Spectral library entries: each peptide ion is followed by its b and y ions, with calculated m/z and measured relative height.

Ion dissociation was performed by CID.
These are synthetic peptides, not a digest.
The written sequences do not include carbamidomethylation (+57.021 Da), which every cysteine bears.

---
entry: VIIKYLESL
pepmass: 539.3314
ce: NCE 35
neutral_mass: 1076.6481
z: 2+
mz_array: [213.16, 219.13, 309.20, 326.24, 348.18, 365.75, 430.27, 433.26, 454.34, 461.26, 473.78, 489.80, 617.40, 624.32, 730.49, 752.42, 859.53, 865.50, 946.56, 978.59]
intensity_array: [277, 181, 1, 72, 111, 1, 14, 31, 50, 21, 128, 23, 30, 91, 300, 156, 391, 999, 153, 16]
assignment: ["b2", "y2", "b5++", "b3", "y3", "b6++", "b7++", "y7++", "b4", "y4", "b8++", "y8++", "b5", "y5", "b6", "y6", "b7", "y7", "b8", "y8"]

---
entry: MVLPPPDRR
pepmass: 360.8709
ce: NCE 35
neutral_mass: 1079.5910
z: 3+
mz_array: [166.11, 175.12, 231.12, 272.15, 320.68, 331.22, 344.20, 369.21, 425.75, 441.25, 446.25, 453.75, 475.28, 538.31, 543.30, 635.36, 640.35, 750.39, 850.49]
intensity_array: [18, 18, 185, 7, 28, 28, 66, 231, 999, 50, 3, 12, 274, 1, 3, 1, 3, 1, 1]
assignment: ["y2++", "y1", "b2", "y4++", "y5++", "y2", "b3", "y6++", "y7++", "b4", "y3", "b8++", "y8++", "b5", "y4", "b6", "y5", "b7", "y7"]

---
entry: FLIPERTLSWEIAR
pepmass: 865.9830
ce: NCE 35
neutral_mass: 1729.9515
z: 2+
mz_array: [246.16, 261.16, 359.24, 374.24, 429.25, 471.30, 485.79, 488.27, 488.28, 529.31, 566.32, 600.34, 622.35, 630.84, 674.36, 679.36, 735.91, 743.41, 756.44, 761.39, 792.45, 857.49, 874.48, 970.57, 975.53, 1057.60, 1131.63, 1243.68, 1260.67, 1357.72, 1372.73, 1470.81, 1485.81, 1556.85, 1583.89]
intensity_array: [11, 114, 282, 14, 9, 25, 17, 92, 92, 19, 614, 34, 37, 65, 131, 546, 234, 70, 137, 257, 114, 999, 120, 131, 455, 120, 66, 170, 18, 83, 725, 14, 139, 402, 8]
assignment: ["y2", "b2", "y3", "b3", "b7++", "b4", "b8++", "y8++", "y4", "b9++", "y9++", "b5", "b10++", "y10++", "y5", "y11++", "y12++", "b12++", "b6", "y6", "y13++", "b7", "y7", "b8", "y8", "b9", "y9", "b10", "y10", "y11", "b11", "y12", "b12", "b13", "y13"]

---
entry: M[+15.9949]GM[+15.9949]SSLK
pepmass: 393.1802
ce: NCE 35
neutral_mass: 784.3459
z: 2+
mz_array: [147.11, 205.06, 217.63, 260.20, 291.15, 319.66, 347.23, 352.10, 434.26, 439.13, 526.16, 581.30, 638.32, 639.25]
intensity_array: [237, 144, 9, 175, 55, 216, 290, 999, 525, 107, 66, 313, 434, 287]
assignment: ["y1", "b2", "y4++", "y2", "y5++", "y6++", "y3", "b3", "y4", "b4", "b5", "y5", "y6", "b6"]

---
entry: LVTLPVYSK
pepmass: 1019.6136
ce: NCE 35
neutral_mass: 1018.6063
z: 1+
mz_array: [314.21, 397.21, 427.29, 496.28, 524.34, 593.33, 623.41, 706.41, 786.48, 807.46, 873.51, 906.53]
intensity_array: [13, 104, 7, 15, 17, 999, 16, 105, 47, 236, 30, 36]
assignment: ["b3", "y3", "b4", "y4", "b5", "y5", "b6", "y6", "b7", "y7", "b8", "y8"]

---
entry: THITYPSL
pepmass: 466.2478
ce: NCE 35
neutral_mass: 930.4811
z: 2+
mz_array: [132.10, 219.13, 227.13, 239.11, 308.66, 316.19, 352.20, 357.18, 400.70, 453.25, 479.25, 580.30, 616.31, 693.38, 713.36, 800.39, 830.44]
intensity_array: [7, 44, 1, 16, 1, 974, 28, 85, 162, 90, 101, 15, 999, 17, 58, 283, 1]
assignment: ["y1", "y2", "b4++", "b2", "b5++", "y3", "b3", "b6++", "b7++", "b4", "y4", "y5", "b5", "y6", "b6", "b7", "y7"]

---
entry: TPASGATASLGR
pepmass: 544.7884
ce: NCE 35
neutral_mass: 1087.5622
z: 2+
mz_array: [175.12, 199.11, 232.14, 270.14, 338.19, 345.22, 357.18, 410.22, 414.20, 432.26, 445.74, 485.24, 494.26, 503.29, 586.28, 604.34, 657.32, 675.38, 732.40, 744.35, 819.43, 857.44, 890.47, 914.46, 987.52]
intensity_array: [21, 167, 89, 281, 4, 85, 310, 16, 95, 368, 81, 364, 998, 391, 84, 748, 107, 362, 999, 22, 976, 24, 635, 13, 19]
assignment: ["y1", "b2", "y2", "b3", "y7++", "y3", "b4", "y9++", "b5", "y4", "y10++", "b6", "y11++", "y5", "b7", "y6", "b8", "y7", "y8", "b9", "y9", "b10", "y10", "b11", "y11"]

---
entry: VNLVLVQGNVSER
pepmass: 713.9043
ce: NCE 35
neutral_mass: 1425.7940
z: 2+
mz_array: [214.12, 304.16, 327.20, 331.17, 391.19, 395.20, 426.27, 490.26, 501.27, 539.36, 604.30, 607.35, 638.42, 661.33, 664.37, 766.48, 789.38, 823.50, 888.45, 937.55, 1001.54, 1036.61, 1100.61, 1123.65, 1213.69, 1252.69, 1327.73]
intensity_array: [66, 177, 282, 91, 273, 13, 241, 148, 55, 365, 282, 259, 401, 999, 141, 435, 781, 260, 741, 170, 723, 195, 226, 151, 51, 74, 2]
assignment: ["b2", "y2", "b3", "y6++", "y3", "y7++", "b4", "y4", "y9++", "b5", "y5", "y11++", "b6", "y6", "y12++", "b7", "y7", "b8", "y8", "b9", "y9", "b10", "y10", "b11", "y11", "b12", "y12"]

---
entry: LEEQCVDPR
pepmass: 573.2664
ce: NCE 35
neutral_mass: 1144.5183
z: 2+
mz_array: [175.12, 243.13, 272.17, 323.65, 372.18, 387.20, 452.20, 486.27, 500.24, 516.72, 646.30, 660.27, 759.33, 774.36, 874.36, 903.40, 971.41, 1032.44]
intensity_array: [37, 78, 999, 3, 36, 114, 49, 55, 54, 17, 105, 50, 124, 86, 943, 194, 2, 8]
assignment: ["y1", "b2", "y2", "y5++", "b3", "y3", "y7++", "y4", "b4", "y8++", "y5", "b5", "b6", "y6", "b7", "y7", "b8", "y8"]

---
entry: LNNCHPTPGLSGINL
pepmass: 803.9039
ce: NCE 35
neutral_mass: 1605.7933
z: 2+
mz_array: [228.13, 246.14, 342.18, 359.23, 416.25, 419.19, 467.71, 496.22, 502.21, 503.28, 552.77, 553.30, 596.28, 616.37, 624.79, 633.32, 639.27, 673.39, 681.34, 690.34, 736.32, 738.36, 747.36, 770.44, 837.37, 871.49, 934.42, 968.54, 991.44, 1104.53, 1105.60, 1191.56, 1248.58, 1265.63, 1361.66, 1379.67, 1475.71, 1493.72]
intensity_array: [19, 81, 19, 24, 29, 4, 8, 11, 19, 94, 12, 28, 43, 174, 222, 15, 250, 135, 328, 74, 26, 999, 99, 719, 587, 22, 15, 153, 70, 425, 237, 187, 114, 35, 537, 34, 1, 1]
assignment: ["b2", "y2", "b3", "y3", "y4", "b7++", "b8++", "b9++", "b4", "y5", "b10++", "y11++", "b11++", "y6", "b12++", "y12++", "b5", "y7", "b13++", "y13++", "b6", "b14++", "y14++", "y8", "b7", "y9", "b8", "y10", "b9", "b10", "y11", "b11", "b12", "y12", "b13", "y13", "b14", "y14"]

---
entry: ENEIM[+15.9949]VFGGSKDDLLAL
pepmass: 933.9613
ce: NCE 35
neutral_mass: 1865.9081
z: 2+
mz_array: [316.22, 373.14, 429.31, 486.22, 544.33, 568.30, 633.25, 659.36, 662.30, 691.36, 719.81, 732.32, 747.90, 776.35, 787.46, 812.42, 832.90, 868.41, 869.44, 874.49, 879.39, 936.41, 988.53, 993.43, 1080.47, 1135.60, 1208.56, 1234.67, 1323.59, 1381.70, 1438.62, 1494.79, 1551.70, 1623.83, 1664.78, 1735.82, 1737.87]
intensity_array: [24, 38, 18, 35, 14, 17, 80, 30, 16, 20, 56, 183, 73, 360, 173, 314, 742, 999, 307, 67, 194, 2, 306, 33, 56, 235, 29, 99, 37, 81, 45, 23, 134, 11, 27, 1, 1]
assignment: ["y3", "b3", "y4", "b4", "y5", "y11++", "b5", "y6", "b12++", "y13++", "b13++", "b6", "y14++", "b14++", "y7", "y15++", "b15++", "b16++", "y16++", "y8", "b7", "b8", "y10", "b9", "b10", "y11", "b11", "y12", "b12", "y13", "b13", "y14", "b14", "y15", "b15", "b16", "y16"]

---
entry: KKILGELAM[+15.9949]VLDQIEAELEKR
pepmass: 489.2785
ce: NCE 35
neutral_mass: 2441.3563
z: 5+
mz_array: [152.11, 161.79, 175.12, 180.80, 182.45, 223.81, 225.47, 242.19, 249.14, 257.20, 261.51, 273.17, 285.19, 292.16, 303.21, 329.85, 334.20, 335.22, 337.70, 367.22, 370.28, 372.54, 373.21, 391.76, 410.88, 427.28, 432.26, 437.74, 443.26, 448.58, 481.60, 483.37, 500.80, 523.64, 530.61, 540.39, 545.34, 550.33, 554.29, 558.31, 566.66, 590.33, 591.99, 606.87, 615.82, 633.35, 654.01, 664.39, 669.43, 672.36, 674.38, 714.06, 721.90, 728.42, 729.40, 745.42, 756.76, 782.51, 784.96, 795.41, 830.93, 849.48, 853.55, 874.46, 887.47, 949.52, 980.51, 987.55, 1000.59, 1006.06, 1099.65]
intensity_array: [1, 1, 3, 1, 1, 1, 1, 1, 1, 1, 1, 5, 1, 1, 17, 15, 97, 4, 3, 68, 2, 20, 36, 7, 93, 49, 7, 190, 119, 51, 4, 1, 267, 16, 9, 2, 6, 865, 6, 141, 4, 2, 2, 252, 999, 2, 1, 62, 9, 163, 9, 6, 61, 147, 38, 15, 1, 2, 5, 1, 1, 1, 1, 5, 2, 1, 1, 1, 1, 1, 1]
assignment: ["y2++", "b4+++", "y1", "b5+++", "y4+++", "b6+++", "y5+++", "b4++", "y6+++", "b2", "b7+++", "y4++", "b8+++", "y7+++", "y2", "y8+++", "b9+++", "b6++", "y5++", "b10+++", "b3", "y9+++", "y6++", "b7++", "y10+++", "b8++", "y3", "y7++", "b12+++", "y11+++", "y12+++", "b4", "b9++", "b14+++", "y13+++", "b5", "y4", "b10++", "y14+++", "y9++", "b15+++", "b16+++", "y15+++", "b11++", "y10++", "b17+++", "y17+++", "b12++", "b6", "y11++", "y5", "b19+++", "y12++", "b13++", "y19+++", "y6", "b20+++", "b7", "b14++", "y13++", "y14++", "b15++", "b8", "y7", "y15++", "b17++", "y17++", "y8", "b9", "b18++", "b10"]